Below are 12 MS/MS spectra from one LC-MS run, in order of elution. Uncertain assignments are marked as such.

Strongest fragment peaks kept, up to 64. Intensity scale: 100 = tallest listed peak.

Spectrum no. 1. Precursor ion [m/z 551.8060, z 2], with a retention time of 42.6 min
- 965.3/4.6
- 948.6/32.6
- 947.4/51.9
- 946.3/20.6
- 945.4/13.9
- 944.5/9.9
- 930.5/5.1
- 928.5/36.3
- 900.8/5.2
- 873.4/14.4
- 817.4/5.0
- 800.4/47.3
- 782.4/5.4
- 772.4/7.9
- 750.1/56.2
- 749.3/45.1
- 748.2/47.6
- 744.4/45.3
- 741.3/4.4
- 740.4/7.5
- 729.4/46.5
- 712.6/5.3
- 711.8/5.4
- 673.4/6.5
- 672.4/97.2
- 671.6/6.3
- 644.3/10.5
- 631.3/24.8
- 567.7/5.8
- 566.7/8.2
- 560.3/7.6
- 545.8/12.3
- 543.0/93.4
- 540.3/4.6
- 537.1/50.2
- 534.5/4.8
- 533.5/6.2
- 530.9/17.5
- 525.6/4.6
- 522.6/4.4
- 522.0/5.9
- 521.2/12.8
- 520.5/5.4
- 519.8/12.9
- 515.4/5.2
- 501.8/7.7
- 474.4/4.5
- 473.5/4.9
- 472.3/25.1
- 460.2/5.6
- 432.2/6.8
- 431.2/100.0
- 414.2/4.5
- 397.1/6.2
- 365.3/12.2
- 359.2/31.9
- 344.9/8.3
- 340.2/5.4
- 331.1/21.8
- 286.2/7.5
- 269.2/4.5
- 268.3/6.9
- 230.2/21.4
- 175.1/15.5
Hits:
1) (tmt)-ELAEGAQR, 0.98
Labelled peaks: 431.2 y4, 672.4 b4, 543.0 p-H2O++, 800.4 b6, 729.4 b5, 744.4 y7, 928.5 b7, 359.2 b1, 472.3 b2, 631.3 y6, 331.1 a1, 175.1 y1, 560.3 y5, 286.2 y2-NH3, 432.2 y4 iso1, 673.4 b4 iso1, 782.4 b6-H2O, 515.4 a3, 414.2 y4-NH3

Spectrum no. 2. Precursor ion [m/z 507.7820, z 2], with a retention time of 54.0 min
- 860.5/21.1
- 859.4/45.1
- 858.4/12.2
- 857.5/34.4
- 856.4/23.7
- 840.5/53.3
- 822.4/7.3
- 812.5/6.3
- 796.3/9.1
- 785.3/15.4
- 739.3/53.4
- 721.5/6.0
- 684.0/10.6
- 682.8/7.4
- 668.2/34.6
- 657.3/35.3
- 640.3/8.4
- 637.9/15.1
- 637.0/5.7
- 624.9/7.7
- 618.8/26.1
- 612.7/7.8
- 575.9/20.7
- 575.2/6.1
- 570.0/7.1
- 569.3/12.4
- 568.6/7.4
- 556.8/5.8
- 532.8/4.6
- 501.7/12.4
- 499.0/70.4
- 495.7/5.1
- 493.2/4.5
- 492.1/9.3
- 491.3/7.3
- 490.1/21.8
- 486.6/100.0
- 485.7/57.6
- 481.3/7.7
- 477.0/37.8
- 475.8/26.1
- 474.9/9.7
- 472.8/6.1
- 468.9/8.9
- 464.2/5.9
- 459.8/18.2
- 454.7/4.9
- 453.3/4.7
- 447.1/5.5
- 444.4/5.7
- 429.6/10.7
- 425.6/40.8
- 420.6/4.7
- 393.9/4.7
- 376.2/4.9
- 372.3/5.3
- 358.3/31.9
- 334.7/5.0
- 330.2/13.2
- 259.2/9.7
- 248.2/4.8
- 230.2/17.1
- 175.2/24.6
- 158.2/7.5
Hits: none found

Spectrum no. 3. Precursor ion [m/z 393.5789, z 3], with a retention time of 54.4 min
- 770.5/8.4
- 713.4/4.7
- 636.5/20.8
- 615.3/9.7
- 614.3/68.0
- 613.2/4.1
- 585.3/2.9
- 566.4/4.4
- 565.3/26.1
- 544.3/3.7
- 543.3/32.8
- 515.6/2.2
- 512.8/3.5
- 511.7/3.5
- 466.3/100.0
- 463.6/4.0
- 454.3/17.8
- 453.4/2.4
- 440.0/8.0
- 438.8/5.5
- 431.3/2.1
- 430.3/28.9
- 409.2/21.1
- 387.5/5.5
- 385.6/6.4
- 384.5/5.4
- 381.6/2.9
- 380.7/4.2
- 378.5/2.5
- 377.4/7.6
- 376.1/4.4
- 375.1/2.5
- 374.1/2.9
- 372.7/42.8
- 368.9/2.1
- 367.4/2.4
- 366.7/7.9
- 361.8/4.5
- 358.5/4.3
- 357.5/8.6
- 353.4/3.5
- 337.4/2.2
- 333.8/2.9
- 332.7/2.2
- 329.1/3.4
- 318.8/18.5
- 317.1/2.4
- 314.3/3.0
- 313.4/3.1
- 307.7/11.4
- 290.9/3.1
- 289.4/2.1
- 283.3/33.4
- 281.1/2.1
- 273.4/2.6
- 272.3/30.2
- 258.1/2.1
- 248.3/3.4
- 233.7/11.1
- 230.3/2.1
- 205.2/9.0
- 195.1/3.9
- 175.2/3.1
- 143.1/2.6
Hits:
1) (tmt)-DRLVPPPR, 0.50
Labelled peaks: 466.3 y4, 614.3 b3, 283.3 y5++, 272.3 y2, 565.3 y5, 454.3 b6++, 307.7 b3++, 233.7 y4++, 615.3 b3 iso1, 357.5 b4++, 713.4 b4, 566.4 y5 iso1, 175.2 y1

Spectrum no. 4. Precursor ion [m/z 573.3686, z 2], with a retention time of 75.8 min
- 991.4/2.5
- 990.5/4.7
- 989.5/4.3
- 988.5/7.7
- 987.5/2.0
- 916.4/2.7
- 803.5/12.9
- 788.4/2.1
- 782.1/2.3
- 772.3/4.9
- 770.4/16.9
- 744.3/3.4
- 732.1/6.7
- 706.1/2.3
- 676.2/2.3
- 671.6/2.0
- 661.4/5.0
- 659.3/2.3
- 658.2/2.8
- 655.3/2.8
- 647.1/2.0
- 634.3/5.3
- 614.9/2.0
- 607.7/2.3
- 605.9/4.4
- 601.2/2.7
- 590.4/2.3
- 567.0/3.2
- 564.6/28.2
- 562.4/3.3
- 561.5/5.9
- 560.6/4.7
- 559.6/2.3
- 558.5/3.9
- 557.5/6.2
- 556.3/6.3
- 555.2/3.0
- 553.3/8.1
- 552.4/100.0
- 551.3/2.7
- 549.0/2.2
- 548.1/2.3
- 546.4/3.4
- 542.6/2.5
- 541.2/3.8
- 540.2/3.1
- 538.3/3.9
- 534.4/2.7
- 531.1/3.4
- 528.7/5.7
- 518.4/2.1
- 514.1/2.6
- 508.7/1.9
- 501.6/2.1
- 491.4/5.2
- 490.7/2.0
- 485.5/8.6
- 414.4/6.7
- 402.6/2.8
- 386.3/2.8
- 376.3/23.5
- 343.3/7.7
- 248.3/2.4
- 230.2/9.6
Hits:
1) (tmt)-ALAAVDK(tmt), 0.55
2) (tmt)-LAAAVDK(tmt), 0.05
Two adjacent residues could be the other way round.
Labelled peaks, assuming the first: 564.6 p-H2O++, 376.3 y1, 770.4 b6, 485.5 b3, 414.4 b2, 556.3 b4, 491.4 y2, 661.4 y4, 538.3 b4-H2O, 655.3 b5, 386.3 a2, 590.4 y3

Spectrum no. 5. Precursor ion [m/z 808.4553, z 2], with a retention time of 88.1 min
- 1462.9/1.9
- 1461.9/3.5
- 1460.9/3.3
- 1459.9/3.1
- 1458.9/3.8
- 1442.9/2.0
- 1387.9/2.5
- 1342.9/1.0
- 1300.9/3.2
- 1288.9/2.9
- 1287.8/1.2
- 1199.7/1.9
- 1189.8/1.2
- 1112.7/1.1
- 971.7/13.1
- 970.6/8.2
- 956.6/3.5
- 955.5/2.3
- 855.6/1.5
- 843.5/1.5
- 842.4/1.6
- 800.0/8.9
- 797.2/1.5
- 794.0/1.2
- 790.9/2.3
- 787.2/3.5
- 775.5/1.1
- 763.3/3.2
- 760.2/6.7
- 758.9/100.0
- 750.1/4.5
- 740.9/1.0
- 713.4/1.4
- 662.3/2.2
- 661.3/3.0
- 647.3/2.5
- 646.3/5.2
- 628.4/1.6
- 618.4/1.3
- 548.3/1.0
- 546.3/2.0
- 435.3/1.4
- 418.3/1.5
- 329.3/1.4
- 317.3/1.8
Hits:
1) (tmt)-SSGSLTGALGGAVPGR, 0.40
Labelled peaks: 661.3 b5, 955.5 y11

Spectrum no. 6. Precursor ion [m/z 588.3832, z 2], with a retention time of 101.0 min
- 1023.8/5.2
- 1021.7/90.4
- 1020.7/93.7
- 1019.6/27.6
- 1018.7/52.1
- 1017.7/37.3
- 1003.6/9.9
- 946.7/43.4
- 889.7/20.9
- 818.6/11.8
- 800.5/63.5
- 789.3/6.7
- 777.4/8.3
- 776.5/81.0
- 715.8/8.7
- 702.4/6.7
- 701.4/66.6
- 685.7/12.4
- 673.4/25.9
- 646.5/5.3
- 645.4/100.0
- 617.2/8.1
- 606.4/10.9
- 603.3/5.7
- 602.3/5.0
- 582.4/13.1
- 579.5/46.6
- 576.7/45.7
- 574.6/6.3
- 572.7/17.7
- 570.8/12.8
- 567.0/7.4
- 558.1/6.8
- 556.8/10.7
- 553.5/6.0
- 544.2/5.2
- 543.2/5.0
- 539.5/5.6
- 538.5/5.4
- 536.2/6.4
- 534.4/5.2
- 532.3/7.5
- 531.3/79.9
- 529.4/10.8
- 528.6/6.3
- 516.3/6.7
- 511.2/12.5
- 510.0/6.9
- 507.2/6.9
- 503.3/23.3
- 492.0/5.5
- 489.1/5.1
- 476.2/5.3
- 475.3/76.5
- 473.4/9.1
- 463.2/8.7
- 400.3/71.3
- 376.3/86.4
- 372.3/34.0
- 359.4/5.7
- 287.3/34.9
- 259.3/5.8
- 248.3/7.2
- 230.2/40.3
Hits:
1) (tmt)-GLMGIVK(tmt), 0.60
Labelled peaks: 645.4 y4, 376.3 y1, 776.5 y5, 531.3 b3, 475.3 y2, 400.3 b2, 701.4 b5, 800.5 b6, 579.5 p-H2O++, 287.3 b1, 372.3 a2, 673.4 a5, 503.3 a3, 889.7 y6, 777.4 y5 iso1, 532.3 b3 iso1, 702.4 b5 iso1, 259.3 a1, 646.5 y4 iso1, 476.2 y2 iso1

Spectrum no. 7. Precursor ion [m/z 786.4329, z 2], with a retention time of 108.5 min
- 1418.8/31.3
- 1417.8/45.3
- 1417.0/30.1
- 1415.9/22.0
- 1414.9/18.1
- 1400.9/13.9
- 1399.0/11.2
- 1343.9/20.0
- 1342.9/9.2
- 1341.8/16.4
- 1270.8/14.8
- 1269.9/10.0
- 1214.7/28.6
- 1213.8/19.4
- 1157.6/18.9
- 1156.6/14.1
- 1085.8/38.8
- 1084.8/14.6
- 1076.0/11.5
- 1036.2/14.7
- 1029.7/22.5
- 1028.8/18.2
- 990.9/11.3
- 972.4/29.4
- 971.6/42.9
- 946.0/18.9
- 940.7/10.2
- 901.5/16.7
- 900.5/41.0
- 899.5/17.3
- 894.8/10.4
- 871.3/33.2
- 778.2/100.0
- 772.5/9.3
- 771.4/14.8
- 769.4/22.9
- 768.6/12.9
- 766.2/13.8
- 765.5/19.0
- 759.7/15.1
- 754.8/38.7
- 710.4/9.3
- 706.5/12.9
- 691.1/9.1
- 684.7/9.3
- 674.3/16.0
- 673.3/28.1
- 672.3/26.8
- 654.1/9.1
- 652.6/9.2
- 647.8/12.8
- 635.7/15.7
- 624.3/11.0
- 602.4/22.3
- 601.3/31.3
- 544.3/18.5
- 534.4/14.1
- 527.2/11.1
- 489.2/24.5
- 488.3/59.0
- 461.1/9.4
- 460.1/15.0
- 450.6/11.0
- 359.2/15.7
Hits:
1) (tmt)-EEIANLEQLAGR, 0.95
Labelled peaks: 488.3 b2, 971.6 y9, 900.5 y8, 601.3 b3, 673.3 y6, 672.3 b4, 489.2 b2 iso1, 769.4 b5-NH3 or y7-NH3, 544.3 y5, 899.5 b6, 901.5 y8 iso1, 674.3 y6 iso1, 359.2 b1, 460.1 a2, 1156.6 b8

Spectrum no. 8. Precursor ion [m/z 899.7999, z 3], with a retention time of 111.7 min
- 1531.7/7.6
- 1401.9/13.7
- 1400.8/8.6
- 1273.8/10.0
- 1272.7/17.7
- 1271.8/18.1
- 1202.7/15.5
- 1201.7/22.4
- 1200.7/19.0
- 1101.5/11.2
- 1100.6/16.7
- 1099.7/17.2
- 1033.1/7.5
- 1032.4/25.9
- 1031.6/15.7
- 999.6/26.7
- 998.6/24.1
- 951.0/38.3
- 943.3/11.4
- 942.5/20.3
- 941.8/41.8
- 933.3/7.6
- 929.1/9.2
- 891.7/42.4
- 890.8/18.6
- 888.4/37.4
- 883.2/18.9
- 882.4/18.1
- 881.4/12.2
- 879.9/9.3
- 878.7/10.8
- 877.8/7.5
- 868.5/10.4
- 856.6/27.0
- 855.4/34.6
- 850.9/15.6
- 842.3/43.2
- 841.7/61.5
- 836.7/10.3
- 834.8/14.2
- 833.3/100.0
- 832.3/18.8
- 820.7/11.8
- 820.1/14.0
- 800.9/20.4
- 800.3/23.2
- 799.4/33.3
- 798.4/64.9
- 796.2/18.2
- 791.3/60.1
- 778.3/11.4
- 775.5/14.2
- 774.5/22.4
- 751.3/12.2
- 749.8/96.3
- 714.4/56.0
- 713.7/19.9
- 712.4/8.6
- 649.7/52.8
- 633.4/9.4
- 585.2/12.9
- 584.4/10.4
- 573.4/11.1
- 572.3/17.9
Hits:
1) (tmt)-NPAYVWAHEEATTVTPEGLVQR, 0.90
Labelled peaks: 749.8 b11++, 798.4 y7, 841.7 b13-H2O++, 649.7 b9++, 799.4 y7 iso1, 998.6 y9, 774.5 b5, 1200.7 y11, 1271.8 y12, 882.4 y8-NH3, 572.3 y5, 1272.7 y12 iso1, 1099.7 y10, 1031.6 b7, 850.9 b13++, 775.5 b5 iso1, 881.4 y8-H2O, 1400.8 y13

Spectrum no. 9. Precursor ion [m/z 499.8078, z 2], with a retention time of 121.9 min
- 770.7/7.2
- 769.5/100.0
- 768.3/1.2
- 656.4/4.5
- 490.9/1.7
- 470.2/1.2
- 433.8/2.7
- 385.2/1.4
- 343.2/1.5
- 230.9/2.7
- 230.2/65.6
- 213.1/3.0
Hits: unknown

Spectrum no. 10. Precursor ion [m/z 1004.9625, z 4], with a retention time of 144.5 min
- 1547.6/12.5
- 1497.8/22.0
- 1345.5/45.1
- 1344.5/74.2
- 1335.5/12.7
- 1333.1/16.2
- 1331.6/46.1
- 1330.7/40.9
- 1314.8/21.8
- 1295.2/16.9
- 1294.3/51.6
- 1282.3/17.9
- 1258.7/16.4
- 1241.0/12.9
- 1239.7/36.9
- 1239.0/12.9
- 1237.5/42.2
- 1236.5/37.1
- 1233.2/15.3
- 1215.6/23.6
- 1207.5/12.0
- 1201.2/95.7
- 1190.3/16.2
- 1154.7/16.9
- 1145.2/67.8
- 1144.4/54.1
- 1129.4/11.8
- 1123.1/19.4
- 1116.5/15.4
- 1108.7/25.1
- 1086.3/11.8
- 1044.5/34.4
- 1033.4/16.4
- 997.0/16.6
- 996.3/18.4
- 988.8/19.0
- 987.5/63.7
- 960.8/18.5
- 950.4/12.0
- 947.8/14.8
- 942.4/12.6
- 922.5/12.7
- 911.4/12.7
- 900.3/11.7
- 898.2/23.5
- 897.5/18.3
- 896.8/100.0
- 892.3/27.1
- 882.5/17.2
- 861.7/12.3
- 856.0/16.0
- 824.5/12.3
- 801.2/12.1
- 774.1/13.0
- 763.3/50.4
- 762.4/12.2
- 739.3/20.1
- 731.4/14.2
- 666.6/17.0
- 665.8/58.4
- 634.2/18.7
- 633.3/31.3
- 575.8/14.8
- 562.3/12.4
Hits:
1) (tmt)-VC(cam)LESC(cam)GGDVC(cam)EAHGLLEALADTPDDQLEAQMGAR, 0.90
Labelled peaks: 1344.5 b23++, 987.5 b16++, 665.8 y12++, 1144.4 b19++, 1330.7 y12, 1236.5 b21++, 1044.5 b17++, 633.3 y6, 1108.7 b18++, 1215.6 y11-H2O, 731.4 b4, 774.1 y14++, 562.3 y5, 762.4 y7, 950.4 a6, 1207.5 b9

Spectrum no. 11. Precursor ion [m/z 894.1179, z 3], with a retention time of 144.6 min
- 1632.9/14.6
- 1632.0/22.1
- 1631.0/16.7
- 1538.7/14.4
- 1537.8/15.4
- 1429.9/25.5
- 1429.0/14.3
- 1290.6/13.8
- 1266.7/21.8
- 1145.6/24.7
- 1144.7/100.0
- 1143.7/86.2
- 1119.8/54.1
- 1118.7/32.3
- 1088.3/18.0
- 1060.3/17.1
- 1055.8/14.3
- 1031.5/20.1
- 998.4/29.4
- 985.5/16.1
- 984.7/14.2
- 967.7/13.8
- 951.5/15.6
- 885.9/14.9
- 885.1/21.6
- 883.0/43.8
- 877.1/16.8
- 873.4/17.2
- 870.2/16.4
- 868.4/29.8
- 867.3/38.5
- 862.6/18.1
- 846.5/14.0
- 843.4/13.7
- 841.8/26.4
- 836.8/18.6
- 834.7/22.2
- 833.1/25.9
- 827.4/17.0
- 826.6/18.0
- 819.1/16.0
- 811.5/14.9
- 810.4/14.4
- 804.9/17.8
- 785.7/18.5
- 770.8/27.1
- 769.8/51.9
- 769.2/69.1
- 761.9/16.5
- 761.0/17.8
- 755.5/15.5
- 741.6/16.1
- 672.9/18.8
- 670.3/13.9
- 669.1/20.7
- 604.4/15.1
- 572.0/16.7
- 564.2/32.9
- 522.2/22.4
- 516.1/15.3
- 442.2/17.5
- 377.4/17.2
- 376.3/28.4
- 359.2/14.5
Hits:
1) (tmt)-AYYQQFLPQNSLMGDMGMK(tmt), 0.90
Labelled peaks: 1143.7 b7, 769.2 y12++, 867.3 y6, 564.2 y3, 998.4 y7, 376.3 y1, 841.8 b12++, 833.1 b12-H2O++, 785.7 b11++, 1537.8 y12, 359.2 y1-NH3, 1538.7 y12 iso1, 810.4 y5, 984.7 b15-H2O++

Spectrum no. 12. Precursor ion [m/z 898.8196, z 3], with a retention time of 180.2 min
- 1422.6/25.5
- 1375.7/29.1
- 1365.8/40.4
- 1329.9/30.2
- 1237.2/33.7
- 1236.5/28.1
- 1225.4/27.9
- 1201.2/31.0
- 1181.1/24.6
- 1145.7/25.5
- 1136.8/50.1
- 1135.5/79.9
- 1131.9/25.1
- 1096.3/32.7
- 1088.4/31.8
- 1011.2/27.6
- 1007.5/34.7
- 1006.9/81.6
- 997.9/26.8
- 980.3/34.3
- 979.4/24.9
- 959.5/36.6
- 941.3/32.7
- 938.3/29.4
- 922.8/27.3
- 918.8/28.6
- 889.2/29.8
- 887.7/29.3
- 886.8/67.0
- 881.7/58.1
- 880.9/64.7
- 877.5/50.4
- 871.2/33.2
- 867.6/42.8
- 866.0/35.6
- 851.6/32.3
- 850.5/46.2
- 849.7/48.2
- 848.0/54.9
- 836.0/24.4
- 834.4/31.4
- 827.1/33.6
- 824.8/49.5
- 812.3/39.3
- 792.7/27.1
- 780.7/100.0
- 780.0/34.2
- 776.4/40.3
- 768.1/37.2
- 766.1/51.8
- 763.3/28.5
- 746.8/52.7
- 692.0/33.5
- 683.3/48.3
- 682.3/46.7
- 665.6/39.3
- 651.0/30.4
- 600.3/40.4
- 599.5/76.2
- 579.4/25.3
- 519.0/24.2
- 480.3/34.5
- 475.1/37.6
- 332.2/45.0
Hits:
1) (tmt)-LFIQEVLSGIETPENIYLAC(cam)R, 0.90
Labelled peaks: 780.7 b12++, 1006.9 b16++, 1135.5 y9, 683.3 y11++, 682.3 y5, 1365.8 y11, 812.3 y14++, 665.6 b10++, 959.5 b6, 1088.4 b17++, 1329.9 b10, 1236.5 y10, 997.9 b16-H2O++, 1181.1 b19++

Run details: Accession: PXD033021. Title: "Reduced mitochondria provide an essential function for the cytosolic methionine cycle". This one is from Paratrimastix pyriformis. The sample: material: cells; tmt channels: differential centrifugation subcellular fractions (LOPIT). Proteolysis: trypsin. Spectra from Orbitrap Fusion, fragmentation method CID. Expect fragment mass errors of up to 0.5 m/z.